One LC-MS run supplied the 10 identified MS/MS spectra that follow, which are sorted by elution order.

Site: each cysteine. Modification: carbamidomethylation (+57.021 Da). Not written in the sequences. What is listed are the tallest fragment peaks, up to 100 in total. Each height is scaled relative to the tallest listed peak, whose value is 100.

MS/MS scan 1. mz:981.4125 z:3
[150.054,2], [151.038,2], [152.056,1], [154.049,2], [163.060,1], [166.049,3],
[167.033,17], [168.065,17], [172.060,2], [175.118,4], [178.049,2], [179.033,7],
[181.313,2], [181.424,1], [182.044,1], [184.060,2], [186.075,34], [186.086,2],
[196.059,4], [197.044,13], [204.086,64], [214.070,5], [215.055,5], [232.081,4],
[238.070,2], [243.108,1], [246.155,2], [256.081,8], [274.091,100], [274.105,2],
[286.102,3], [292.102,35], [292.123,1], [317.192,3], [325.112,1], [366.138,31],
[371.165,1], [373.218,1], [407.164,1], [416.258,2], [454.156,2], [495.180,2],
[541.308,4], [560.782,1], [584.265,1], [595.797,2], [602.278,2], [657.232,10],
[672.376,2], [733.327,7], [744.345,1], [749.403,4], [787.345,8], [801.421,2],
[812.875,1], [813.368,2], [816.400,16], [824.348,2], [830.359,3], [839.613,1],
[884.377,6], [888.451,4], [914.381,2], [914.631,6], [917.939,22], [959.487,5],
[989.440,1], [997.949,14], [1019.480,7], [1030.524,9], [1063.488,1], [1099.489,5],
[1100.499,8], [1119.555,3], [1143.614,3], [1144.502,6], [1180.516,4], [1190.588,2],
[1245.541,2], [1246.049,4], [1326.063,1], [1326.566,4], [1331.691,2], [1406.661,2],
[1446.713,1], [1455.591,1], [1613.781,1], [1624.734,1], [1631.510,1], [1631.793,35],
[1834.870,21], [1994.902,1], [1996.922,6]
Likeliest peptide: GAGGQSMSEAPTGDHAPAPTR, carrying O-linked sugar of composition HexNAc1Hex1NeuAc2 (+947.323 Da) at an undetermined site
Certainty: 0.90
Fragment matches: 168.065 is ox HexNAc-2H2O; 175.118 is y1; 186.075 is ox HexNAc-H2O; 186.086 is b3; 204.086 is ox HexNAc; 243.108 is b4; 274.091 is ox NeuAc-H2O; 292.102 is ox NeuAc; 366.138 is ox HexHexNAc; 371.165 is b5; 373.218 is y3; 541.308 is y5; 595.797 is y12++; 657.232 is ox HexHexNAcNeuAc; 733.327 is Y1+++; 749.403 is y7; 812.875 is y16++; 997.949 is Y0++; 1099.489 is Y1++; 1119.555 is y11; 1190.588 is y12; 1406.661 is y14; 1624.734 is y16; 1994.902 is Y0

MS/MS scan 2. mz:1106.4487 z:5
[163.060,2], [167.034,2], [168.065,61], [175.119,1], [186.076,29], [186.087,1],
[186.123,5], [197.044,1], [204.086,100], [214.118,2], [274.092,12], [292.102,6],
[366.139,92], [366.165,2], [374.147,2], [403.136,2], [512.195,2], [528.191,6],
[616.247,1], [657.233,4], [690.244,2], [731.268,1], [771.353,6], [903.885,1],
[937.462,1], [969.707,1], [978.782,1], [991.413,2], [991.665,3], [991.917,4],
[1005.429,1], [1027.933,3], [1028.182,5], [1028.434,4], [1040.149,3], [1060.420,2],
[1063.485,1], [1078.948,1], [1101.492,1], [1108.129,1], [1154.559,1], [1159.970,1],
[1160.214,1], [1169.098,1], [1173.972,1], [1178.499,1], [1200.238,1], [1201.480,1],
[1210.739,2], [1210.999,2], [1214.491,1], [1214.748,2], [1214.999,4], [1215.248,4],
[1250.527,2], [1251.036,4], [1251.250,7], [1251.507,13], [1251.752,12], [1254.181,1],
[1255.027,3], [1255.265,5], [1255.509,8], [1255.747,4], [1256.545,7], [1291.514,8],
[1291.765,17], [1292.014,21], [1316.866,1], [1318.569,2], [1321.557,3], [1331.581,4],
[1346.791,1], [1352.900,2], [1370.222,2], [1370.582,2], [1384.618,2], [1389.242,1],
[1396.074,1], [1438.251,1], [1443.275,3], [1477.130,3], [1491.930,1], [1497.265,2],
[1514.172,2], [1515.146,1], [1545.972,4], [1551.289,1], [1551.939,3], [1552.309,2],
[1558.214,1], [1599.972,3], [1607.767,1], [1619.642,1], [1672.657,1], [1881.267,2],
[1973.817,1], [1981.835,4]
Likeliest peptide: NVCGGQCCPGWTTANSTNHCIKPVCEPPCQNR plus an N-glycan near 1769 Da; its composition is open
Certainty: 0.90
Fragment matches: 168.065 is ox HexNAc-2H2O; 175.119 is y1; 186.076 is ox HexNAc-H2O; 186.087 is GQ internal; 186.123 is a2; 204.086 is ox HexNAc; 214.118 is b2; 366.139 is ox HexHexNAc; 374.147 is b3; 403.136 is CQN internal; 512.195 is ox HexHexNAcFuc; 528.191 is ox Hex2HexNAc; 616.247 is b6; 771.353 is y6; 991.413 is Y1++++; 991.665 is Y1++++ 13C; 991.917 is Y1++++ 13C2; 1027.933 is Y1+Fuc++++; 1028.182 is Y1+Fuc++++ 13C; 1028.434 is Y1+Fuc++++ 13C2; 1060.420 is y8; 1256.545 is y10; 1321.557 is Y1+++; 1370.222 is Y1+Fuc+++; 1389.242 is Y2+++; 1443.275 is Y3+++; 1497.265 is Y4+++; 1551.289 is Y5+++; 1981.835 is Y1++

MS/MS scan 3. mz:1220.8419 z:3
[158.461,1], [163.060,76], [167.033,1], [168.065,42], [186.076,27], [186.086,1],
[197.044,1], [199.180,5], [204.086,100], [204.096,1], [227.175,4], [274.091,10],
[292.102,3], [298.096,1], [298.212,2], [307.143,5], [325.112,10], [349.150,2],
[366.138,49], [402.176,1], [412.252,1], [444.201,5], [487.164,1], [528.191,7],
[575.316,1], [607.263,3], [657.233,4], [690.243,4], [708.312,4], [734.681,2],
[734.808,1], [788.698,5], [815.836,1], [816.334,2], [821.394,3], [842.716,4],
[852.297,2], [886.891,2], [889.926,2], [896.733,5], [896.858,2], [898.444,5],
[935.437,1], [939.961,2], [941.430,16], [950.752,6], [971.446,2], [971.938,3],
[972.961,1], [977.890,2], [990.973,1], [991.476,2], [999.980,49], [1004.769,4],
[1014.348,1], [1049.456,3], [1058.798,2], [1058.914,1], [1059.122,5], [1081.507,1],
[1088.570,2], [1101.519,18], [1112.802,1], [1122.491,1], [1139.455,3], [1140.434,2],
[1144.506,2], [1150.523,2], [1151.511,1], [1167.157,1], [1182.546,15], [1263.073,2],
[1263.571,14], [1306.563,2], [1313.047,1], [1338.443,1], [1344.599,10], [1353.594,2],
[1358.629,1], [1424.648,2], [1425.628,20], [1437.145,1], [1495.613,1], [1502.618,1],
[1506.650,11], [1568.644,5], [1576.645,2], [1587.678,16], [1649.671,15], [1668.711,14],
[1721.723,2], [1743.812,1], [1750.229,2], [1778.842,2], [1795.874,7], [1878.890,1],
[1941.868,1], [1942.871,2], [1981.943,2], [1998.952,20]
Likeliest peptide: LLANYASQNITYHCK plus an N-glycan near 1865 Da; its composition is open
Certainty: 0.90
Fragment matches: 168.065 is ox HexNAc-2H2O; 186.076 is ox HexNAc-H2O; 186.086 is AN internal; 199.180 is a2; 204.086 is ox HexNAc; 227.175 is b2; 298.096 is HC internal; 298.212 is b3; 307.143 is y2; 349.150 is ANY internal; 366.138 is ox HexHexNAc; 402.176 is TYH internal; 412.252 is b4; 444.201 is y3; 528.191 is ox Hex2HexNAc; 575.316 is b5; 607.263 is y4; 708.312 is y5; 734.681 is Y2+++; 788.698 is Y3+++; 821.394 is y6; 842.716 is Y4+++; 896.733 is Y5+++; 898.444 is Y0++; 935.437 is y7; 999.980 is Y1++; 1088.570 is b10; 1101.519 is Y2++; 1150.523 is y9; 1182.546 is Y3++; 1263.571 is Y4++; 1344.599 is Y5++; 1795.874 is Y0; 1998.952 is Y1

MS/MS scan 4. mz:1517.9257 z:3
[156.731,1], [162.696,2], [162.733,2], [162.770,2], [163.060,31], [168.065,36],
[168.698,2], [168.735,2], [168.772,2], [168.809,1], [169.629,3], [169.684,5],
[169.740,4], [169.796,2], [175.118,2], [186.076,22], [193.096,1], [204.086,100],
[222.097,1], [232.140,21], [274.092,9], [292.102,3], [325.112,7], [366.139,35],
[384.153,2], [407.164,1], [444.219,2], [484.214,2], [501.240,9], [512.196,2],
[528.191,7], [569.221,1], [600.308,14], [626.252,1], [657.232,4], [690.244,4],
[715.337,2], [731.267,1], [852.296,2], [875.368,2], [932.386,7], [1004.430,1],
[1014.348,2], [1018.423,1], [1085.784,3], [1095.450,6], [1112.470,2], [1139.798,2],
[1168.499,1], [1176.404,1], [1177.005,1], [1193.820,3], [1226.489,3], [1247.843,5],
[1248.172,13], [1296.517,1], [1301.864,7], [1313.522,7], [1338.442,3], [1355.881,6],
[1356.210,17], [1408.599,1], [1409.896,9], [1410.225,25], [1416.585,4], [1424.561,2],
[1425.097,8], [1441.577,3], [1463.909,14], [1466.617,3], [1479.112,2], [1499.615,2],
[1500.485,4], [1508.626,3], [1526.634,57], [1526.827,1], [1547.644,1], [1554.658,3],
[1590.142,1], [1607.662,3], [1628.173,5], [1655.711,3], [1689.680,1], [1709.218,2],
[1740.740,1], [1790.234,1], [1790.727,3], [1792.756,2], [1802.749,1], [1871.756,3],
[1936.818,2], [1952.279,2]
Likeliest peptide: GYYNQSEAGSHTLQSMYGCDVGPDGR, glycosylated (about 1703 Da of glycan, composition uncertain)
Certainty: 0.90
Fragment matches: 168.065 is ox HexNAc-2H2O; 175.118 is y1; 186.076 is ox HexNAc-H2O; 193.096 is a2; 204.086 is ox HexNAc; 232.140 is y2; 366.139 is ox HexHexNAc; 384.153 is b3; 444.219 is y4; 484.214 is y5-NH3; 501.240 is y5; 528.191 is ox Hex2HexNAc; 600.308 is y6; 626.252 is b5; 715.337 is y7; 875.368 is y8; 932.386 is y9; 1004.430 is y19++; 1085.784 is Y2+++; 1095.450 is y10; 1112.470 is y21++; 1139.798 is Y3+++; 1193.820 is Y4+++; 1226.489 is y11; 1247.843 is Y5+++; 1248.172 is Y5+++ 13C; 1313.522 is y12; 1408.599 is b13; 1424.561 is y13-NH3; 1425.097 is Y0++; 1441.577 is y13; 1526.634 is Y1++; 1554.658 is y14; 1628.173 is Y2++; 1655.711 is y15; 1790.234 is Y4++; 1790.727 is Y4++ 13C; 1792.756 is y16; 1936.818 is y18

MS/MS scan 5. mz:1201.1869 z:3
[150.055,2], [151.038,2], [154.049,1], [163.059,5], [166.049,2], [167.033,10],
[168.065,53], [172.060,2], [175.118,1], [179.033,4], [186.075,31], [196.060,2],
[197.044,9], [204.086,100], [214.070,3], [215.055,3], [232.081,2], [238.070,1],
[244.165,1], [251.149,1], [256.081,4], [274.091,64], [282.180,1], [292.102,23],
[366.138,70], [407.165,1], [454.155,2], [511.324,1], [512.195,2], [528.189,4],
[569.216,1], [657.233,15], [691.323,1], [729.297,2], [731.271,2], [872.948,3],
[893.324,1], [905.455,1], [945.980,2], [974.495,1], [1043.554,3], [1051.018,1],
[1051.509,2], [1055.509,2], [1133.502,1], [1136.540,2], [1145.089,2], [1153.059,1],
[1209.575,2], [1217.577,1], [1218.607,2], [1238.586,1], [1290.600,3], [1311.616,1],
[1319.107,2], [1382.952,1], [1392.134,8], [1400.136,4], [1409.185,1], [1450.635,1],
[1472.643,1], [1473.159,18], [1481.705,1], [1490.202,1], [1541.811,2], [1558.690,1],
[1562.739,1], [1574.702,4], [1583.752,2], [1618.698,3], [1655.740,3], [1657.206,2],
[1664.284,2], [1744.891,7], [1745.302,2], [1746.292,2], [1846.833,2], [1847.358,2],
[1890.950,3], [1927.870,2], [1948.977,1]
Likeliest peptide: IPAIN(HexNAc4Hex5Fuc1NeuAc1)QTITEANEK
Certainty: 0.90
Explained intensity: 72%
Fragment matches: 168.065 is ox HexNAc-2H2O; 186.075 is ox HexNAc-H2O; 204.086 is ox HexNAc; 274.091 is ox NeuAc-H2O; 282.180 is b3; 292.102 is ox NeuAc; 366.138 is ox HexHexNAc; 512.195 is ox HexHexNAcFuc; 528.189 is ox Hex2HexNAc; 657.233 is ox HexHexNAcNeuAc; 691.323 is y6; 872.948 is Y1++; 905.455 is y8; 945.980 is Y1+Fuc++; 974.495 is Y2++; 1055.509 is Y3++; 1136.540 is Y4++; 1217.577 is Y5++; 1541.811 is Y0; 1744.891 is Y1; 1890.950 is Y1+Fuc

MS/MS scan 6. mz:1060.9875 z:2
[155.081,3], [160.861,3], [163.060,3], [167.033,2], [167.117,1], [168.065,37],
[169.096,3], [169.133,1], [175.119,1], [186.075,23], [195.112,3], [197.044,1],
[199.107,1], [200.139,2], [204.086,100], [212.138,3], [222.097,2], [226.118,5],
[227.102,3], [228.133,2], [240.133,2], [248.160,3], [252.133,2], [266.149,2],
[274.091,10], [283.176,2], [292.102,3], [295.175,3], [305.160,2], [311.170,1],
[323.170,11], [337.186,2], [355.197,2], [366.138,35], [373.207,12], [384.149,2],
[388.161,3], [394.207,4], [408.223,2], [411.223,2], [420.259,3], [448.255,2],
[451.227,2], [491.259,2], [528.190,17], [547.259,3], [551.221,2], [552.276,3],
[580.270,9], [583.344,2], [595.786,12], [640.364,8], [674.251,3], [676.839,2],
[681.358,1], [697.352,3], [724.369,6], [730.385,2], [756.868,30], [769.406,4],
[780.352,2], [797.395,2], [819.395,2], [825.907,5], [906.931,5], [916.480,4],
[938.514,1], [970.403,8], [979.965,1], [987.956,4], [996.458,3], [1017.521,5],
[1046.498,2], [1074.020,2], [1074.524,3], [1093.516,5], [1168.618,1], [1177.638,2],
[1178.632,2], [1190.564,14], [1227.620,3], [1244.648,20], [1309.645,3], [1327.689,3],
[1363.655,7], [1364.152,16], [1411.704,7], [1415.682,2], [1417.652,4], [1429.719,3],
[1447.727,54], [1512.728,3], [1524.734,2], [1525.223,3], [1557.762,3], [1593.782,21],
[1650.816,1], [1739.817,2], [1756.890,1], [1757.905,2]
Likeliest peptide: NLTFEGPLPEK with an N-glycan of about 876 Da, composition not settled
Certainty: 0.90
Fragment matches: 155.081 is GP internal; 168.065 is ox HexNAc-2H2O; 186.075 is ox HexNAc-H2O; 199.107 is PE-CO internal; 200.139 is a2; 204.086 is ox HexNAc; 227.102 is PE internal; 228.133 is b2; 311.170 is b3-H2O; 355.197 is y3-H2O; 366.138 is ox HexHexNAc; 373.207 is y3; 528.190 is ox Hex2HexNAc; 583.344 is y5; 640.364 is y6; 724.369 is Y1++; 769.406 is y7; 797.395 is Y1+Fuc++; 825.907 is Y2++; 906.931 is Y3++; 916.480 is y8; 987.956 is Y4++; 1017.521 is y9; 1244.648 is Y0; 1447.727 is Y1; 1593.782 is Y1+Fuc; 1650.816 is Y2

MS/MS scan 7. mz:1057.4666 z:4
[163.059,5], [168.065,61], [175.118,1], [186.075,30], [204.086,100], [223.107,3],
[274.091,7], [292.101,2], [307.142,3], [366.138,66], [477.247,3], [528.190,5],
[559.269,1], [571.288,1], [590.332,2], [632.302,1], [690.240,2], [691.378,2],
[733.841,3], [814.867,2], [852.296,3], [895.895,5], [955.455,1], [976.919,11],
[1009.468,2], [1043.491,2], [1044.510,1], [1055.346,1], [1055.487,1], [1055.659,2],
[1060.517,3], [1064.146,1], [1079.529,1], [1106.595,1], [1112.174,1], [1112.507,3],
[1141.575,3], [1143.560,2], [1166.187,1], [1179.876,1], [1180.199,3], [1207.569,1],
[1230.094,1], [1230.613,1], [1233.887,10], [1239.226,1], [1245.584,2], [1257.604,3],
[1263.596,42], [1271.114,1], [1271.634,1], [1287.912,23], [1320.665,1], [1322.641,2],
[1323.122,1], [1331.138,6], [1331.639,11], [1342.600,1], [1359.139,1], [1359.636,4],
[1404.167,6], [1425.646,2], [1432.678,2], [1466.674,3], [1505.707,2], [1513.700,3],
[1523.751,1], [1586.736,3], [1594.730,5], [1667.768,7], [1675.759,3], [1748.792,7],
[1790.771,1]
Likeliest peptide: RLNLTHCQDINECLTLGLCK plus an N-glycan near 1769 Da; its composition is open
Certainty: 0.90
Fragment matches: 168.065 is ox HexNAc-2H2O; 186.075 is ox HexNAc-H2O; 204.086 is ox HexNAc; 307.142 is y2; 366.138 is ox HexHexNAc; 477.247 is y4; 528.190 is ox Hex2HexNAc; 590.332 is y5; 691.378 is y6; 955.455 is Y2+++; 1009.468 is Y3+++; 1207.569 is y10; 1320.665 is y11; 1331.138 is Y1++; 1331.639 is Y1++ 13C; 1404.167 is Y1+Fuc++; 1432.678 is Y2++; 1505.707 is Y2+Fuc++; 1513.700 is Y3++; 1594.730 is Y4++; 1675.759 is Y5++

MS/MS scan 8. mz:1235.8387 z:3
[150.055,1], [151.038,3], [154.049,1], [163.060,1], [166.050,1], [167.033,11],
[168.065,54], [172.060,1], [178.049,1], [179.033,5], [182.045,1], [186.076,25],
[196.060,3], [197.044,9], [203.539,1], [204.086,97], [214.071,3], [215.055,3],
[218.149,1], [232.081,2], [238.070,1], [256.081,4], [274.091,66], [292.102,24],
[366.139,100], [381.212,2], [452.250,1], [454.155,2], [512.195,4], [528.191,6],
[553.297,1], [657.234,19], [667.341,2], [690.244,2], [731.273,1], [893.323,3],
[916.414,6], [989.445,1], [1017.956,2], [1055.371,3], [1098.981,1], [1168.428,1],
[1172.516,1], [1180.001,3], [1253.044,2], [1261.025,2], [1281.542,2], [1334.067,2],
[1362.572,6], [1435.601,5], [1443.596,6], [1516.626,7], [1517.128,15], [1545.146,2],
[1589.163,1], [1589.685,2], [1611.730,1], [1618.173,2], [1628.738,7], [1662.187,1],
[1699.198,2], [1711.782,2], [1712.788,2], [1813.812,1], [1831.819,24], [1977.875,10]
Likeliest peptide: VDLEDFENNTAYAK, glycosylated (about 2077 Da of glycan, composition uncertain)
Certainty: 0.90
Fragment matches: 168.065 is ox HexNAc-2H2O; 186.076 is ox HexNAc-H2O; 204.086 is ox HexNAc; 218.149 is y2; 366.139 is ox HexHexNAc; 381.212 is y3; 452.250 is y4; 512.195 is ox HexHexNAcFuc; 528.191 is ox Hex2HexNAc; 553.297 is y5; 667.341 is y6; 916.414 is Y1++; 989.445 is Y1+Fuc++; 1017.956 is Y2++; 1098.981 is Y3++; 1172.516 is y10; 1180.001 is Y4++; 1261.025 is Y5++; 1628.738 is Y0; 1831.819 is Y1; 1977.875 is Y1+Fuc

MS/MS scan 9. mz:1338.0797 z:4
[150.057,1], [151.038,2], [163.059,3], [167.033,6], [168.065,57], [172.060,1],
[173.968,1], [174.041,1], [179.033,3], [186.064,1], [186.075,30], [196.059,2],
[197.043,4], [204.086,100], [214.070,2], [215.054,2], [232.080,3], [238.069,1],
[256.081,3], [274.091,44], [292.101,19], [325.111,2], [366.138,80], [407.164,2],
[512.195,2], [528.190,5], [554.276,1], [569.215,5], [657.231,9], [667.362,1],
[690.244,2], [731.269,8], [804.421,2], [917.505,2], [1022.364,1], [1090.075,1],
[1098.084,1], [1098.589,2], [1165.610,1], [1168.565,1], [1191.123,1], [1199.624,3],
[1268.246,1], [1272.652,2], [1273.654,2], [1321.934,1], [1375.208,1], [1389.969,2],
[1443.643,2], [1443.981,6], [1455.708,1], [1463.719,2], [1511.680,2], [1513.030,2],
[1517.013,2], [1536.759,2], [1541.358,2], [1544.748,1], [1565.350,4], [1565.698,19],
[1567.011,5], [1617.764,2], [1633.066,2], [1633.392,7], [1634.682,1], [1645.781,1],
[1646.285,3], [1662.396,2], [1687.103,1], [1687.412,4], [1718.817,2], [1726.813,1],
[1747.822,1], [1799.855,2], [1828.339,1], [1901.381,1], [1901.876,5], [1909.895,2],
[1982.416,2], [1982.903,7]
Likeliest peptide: LGSFEGLVNLTFIHLQHNR carrying about 3153 Da of N-glycan of unsettled composition, taking the precursor as the M+1 isotope peak
Certainty: 0.90
Fragment matches: 168.065 is ox HexNAc-2H2O; 186.075 is ox HexNAc-H2O; 204.086 is ox HexNAc; 274.091 is ox NeuAc-H2O; 292.101 is ox NeuAc; 366.138 is ox HexHexNAc; 512.195 is ox HexHexNAcFuc; 528.190 is ox Hex2HexNAc; 554.276 is y4; 657.231 is ox HexHexNAcNeuAc; 667.362 is y5; 804.421 is y6; 917.505 is y7; 1098.084 is Y0++; 1098.589 is Y0++ 13C; 1165.610 is y9; 1199.624 is Y1++; 1272.652 is Y1+Fuc++

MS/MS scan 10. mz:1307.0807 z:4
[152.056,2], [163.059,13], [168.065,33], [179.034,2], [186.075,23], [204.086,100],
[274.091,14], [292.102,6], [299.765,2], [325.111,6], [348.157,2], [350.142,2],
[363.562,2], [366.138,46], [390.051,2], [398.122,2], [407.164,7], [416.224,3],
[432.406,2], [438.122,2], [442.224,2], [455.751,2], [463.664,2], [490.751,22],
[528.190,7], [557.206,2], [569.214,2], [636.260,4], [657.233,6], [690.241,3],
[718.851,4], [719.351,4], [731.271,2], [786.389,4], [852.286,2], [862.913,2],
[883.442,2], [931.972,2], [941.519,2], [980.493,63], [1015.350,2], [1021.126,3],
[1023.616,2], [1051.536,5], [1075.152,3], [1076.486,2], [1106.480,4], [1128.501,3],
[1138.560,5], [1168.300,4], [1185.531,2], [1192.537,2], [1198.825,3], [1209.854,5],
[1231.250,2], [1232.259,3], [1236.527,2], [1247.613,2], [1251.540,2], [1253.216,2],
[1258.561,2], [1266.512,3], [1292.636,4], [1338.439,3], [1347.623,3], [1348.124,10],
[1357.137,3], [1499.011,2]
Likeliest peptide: YNQETPMEICLNGTPALAYLASAPPPLCPSGR with an N-glycan of about 1737 Da, composition not settled
Certainty: 0.90
Fragment matches: 168.065 is ox HexNAc-2H2O; 186.075 is ox HexNAc-H2O; 204.086 is ox HexNAc; 366.138 is ox HexHexNAc; 416.224 is y4; 442.224 is y8++; 490.751 is y9++; 528.190 is ox Hex2HexNAc; 636.260 is b5; 786.389 is y7; 883.442 is y8; 980.493 is y9; 1051.536 is y10; 1106.480 is b9; 1138.560 is y11; 1231.250 is Y1+++; 1266.512 is b10; 1347.623 is Y2+Fuc+++

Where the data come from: Protease: trypsin. Fragmented by HCD.